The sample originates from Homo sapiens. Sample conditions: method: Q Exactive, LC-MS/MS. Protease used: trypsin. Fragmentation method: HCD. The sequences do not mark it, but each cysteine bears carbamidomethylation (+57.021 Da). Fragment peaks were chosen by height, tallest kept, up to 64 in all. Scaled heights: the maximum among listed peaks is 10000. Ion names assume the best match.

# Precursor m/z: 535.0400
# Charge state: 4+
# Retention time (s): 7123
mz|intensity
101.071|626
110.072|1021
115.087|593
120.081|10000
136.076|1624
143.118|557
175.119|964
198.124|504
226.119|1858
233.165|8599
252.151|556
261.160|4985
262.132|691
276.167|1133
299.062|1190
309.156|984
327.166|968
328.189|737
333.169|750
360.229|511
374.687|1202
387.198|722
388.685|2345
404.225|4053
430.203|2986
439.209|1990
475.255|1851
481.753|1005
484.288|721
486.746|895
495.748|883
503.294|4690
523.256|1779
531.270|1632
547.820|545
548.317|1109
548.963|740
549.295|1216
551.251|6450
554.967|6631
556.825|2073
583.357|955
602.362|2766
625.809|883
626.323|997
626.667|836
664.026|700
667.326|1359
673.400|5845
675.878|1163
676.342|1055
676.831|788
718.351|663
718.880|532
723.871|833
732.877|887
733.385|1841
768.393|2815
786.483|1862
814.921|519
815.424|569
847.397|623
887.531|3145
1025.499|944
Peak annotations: 175.119 [y(1)]; 276.167 [y(2)]; 404.225 [y(3)]; 503.294 [y(4)]; 252.151 [y(4)(2+)]; 602.362 [y(5)]; 673.400 [y(6)]; 786.483 [y(7)]; 887.531 [y(8)]; 556.825 [y(10)(2+)]; 554.967 [y(14)(3+)]; 664.026 [y(17)(3+)]; 261.160 [b(2)]; 360.229 [b(3)]; 475.255 [b(4)]; 1025.499 [b(8)]; 625.809 [b(10)(2+)]; 732.877 [b(12)(2+)]; 768.393 [b(13)(2+)]; 387.198 [y(3)-NH3]; 547.820 [y(10)-H2O(2+)]; 548.317 [y(10)-NH3(2+)]; 667.326 [b(11)-H2O(2+)]; 723.871 [b(12)-H2O(2+)]; 233.165 [a(2)]; 198.124 [int. PQ-CO]; 226.119 [int. PQ]; 309.156 [int. PQT-H2O]; 327.166 [int. PQT]; 328.189 [int. LVD]; 551.251 [int. PRCH]; 101.071 [Q immonium]; 110.072 [H immonium]; 120.081 [F immonium]
Best candidate: FLVDPRCHPQTIAVVQTR
Confidence in the match: 99%
Chemical formula: C94H153N29O26S | Calculated mass: 2136.1262 Da | Precursor error: +2.2 ppm | Matched intensity: 71% | Bonds covered: 13 of 17 | Order taken from the database: P5-H8, P9-Q10